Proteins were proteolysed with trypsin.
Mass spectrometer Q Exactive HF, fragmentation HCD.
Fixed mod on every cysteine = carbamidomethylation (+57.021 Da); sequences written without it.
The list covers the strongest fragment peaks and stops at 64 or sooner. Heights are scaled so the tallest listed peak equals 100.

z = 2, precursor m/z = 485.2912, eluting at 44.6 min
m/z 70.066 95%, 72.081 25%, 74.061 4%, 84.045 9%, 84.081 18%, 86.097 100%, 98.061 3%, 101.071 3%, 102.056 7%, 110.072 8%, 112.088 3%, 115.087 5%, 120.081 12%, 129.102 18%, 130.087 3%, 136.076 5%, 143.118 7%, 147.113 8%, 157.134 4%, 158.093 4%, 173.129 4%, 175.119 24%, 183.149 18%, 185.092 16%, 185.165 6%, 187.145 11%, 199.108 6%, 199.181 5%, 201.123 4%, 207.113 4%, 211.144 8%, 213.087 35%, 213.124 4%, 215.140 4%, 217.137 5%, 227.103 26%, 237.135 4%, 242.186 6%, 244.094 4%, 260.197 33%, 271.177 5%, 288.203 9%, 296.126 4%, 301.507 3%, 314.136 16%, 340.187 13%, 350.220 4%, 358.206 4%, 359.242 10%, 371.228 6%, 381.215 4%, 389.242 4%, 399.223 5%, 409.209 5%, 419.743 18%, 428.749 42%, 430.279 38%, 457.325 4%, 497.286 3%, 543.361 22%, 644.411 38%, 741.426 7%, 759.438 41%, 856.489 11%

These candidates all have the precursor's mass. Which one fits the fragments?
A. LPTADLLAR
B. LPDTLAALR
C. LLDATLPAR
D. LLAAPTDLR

It's B: LPDTLAALR.

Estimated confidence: secure, 99%
Assigned peaks: y1 at 175.119, y2 at 288.203, y3 at 359.242, y4 at 430.279, y5 at 543.361, y6 at 644.411, y7 at 759.438, y8 at 856.489, y8++ at 428.749, b2 at 211.144, y1-NH3 at 158.093, y2-NH3 at 271.177, y7-H2O at 741.426, y8-H2O++ at 419.743, b4-H2O at 409.209, a2 at 183.149, int PD-CO at 185.092, int TL-CO at 187.145, int PD at 213.087, int TL at 215.140, int PDT-H2O at 296.126, int PDT at 314.136, imm P at 70.066, imm T at 74.061, imm L/I at 86.097, imm R-NH3 at 112.088